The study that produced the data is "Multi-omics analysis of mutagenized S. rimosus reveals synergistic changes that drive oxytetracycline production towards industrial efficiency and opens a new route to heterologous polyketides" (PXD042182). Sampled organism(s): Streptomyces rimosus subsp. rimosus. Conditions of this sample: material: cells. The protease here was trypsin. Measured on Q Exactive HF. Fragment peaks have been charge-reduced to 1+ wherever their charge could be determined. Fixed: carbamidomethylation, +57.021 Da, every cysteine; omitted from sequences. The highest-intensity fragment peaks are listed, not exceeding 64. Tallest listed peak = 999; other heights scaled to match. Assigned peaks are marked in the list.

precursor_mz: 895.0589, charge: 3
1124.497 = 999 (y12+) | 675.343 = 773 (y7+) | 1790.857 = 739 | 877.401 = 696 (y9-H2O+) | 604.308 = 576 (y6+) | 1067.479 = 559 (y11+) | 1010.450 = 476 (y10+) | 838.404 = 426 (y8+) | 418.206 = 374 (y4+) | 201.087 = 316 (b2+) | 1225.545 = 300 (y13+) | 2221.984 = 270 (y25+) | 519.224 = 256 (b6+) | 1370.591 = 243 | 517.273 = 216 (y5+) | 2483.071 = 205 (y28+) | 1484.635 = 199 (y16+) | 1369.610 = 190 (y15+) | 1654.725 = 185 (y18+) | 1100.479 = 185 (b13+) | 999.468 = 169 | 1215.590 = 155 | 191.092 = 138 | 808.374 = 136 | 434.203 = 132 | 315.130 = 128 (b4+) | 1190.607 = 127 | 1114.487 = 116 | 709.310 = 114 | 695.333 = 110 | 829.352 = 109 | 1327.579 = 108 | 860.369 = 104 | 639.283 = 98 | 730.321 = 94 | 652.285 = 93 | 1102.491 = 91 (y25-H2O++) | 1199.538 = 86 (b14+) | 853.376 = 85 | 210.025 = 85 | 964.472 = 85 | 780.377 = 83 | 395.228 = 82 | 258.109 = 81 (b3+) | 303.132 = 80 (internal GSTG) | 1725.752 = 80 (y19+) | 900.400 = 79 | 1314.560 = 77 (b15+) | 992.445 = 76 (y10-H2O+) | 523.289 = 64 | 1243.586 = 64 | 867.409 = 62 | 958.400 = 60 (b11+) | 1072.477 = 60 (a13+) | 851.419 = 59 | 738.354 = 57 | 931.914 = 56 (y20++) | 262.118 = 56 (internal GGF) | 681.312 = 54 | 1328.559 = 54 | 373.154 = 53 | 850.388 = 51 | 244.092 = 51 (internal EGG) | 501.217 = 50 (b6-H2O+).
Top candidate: AEGGFGSTGGHAAVDGSTGGN[Deamidated]GYASVGADR, 90%
Elemental formula: C109H163N35O45
Calculated monoisotopic mass: 2682.1542 Da
Error: +0.2 ppm
Backbone bonds with an ion: 20 of 29
From protein: Deoxyuridine 5'-triphosphate nucleotidohydrolase (dut, A0ABY3YXG4)
Protein's organism: Streptomyces rimosus
Measured neutral mass: 2682.155 Da
Residues whose order the peaks leave open: A1-E2, S7-G10, G16-S17, N21-G22, G27-R30